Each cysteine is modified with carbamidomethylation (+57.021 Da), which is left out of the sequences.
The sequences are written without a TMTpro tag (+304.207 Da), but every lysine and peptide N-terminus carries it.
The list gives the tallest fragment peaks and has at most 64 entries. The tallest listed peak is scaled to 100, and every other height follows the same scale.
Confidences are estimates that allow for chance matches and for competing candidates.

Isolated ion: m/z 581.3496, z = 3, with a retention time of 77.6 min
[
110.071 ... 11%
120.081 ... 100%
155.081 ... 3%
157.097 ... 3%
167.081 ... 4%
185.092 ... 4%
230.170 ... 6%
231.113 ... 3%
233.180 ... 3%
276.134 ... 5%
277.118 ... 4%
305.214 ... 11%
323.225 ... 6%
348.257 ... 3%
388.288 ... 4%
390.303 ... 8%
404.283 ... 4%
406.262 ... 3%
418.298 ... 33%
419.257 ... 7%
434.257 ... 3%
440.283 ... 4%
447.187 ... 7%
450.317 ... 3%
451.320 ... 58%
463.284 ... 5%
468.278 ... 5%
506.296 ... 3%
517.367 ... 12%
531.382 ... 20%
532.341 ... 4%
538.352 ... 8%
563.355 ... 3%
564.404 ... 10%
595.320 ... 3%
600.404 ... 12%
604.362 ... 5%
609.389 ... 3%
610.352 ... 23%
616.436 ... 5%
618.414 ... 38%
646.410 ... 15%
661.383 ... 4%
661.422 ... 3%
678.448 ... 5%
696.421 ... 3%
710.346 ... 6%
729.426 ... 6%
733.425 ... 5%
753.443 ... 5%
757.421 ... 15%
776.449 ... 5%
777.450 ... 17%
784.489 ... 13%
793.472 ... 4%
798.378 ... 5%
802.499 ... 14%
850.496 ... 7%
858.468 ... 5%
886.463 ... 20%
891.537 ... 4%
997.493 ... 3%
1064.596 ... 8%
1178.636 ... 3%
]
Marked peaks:
y1 +K 451.320
y2 +I 564.404
y3 +N 678.448
y4 +D 793.472
b1 +I 418.298
b2 +I 531.382
b3 +S 618.414
b5 +PS 802.499
b7 +FD 1064.596
b8 +N 1178.636
y3-NH3 661.422
y4-NH3 776.449
b3-H2O 600.404
b5-H2O 784.489
a1 390.303
int(SP-CO) 157.097
int(SP-H2O) 167.081
int(SP) 185.092
int(PSFD) 447.187
imm. F 120.081
tag ion 305.214
Interpretation: IISPSFDNIK (confidence 99%)
Modified residues: only the fixed ones
Chemical formula: C68[13C]14H134N14[15N]4O22
Precursor mass error: -0.1 ppm
Source protein: Polypeptide N-acetylgalactosaminyltransferase (Galnt18, A0A8J8XFR5)
Position in protein: 275-284
Organism: Rattus norvegicus

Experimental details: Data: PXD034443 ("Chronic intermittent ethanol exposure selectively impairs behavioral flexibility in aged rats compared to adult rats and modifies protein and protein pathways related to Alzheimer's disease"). Biological source: Rattus norvegicus. Sample conditions: material: hippocampus; time: aged (70 weeks old at start); tmt mix: ethanol gavage and water gavage rats; fraction: 14. The proteins had been digested by trypsin. The experiment used Q Exactive HF as its mass spectrometer.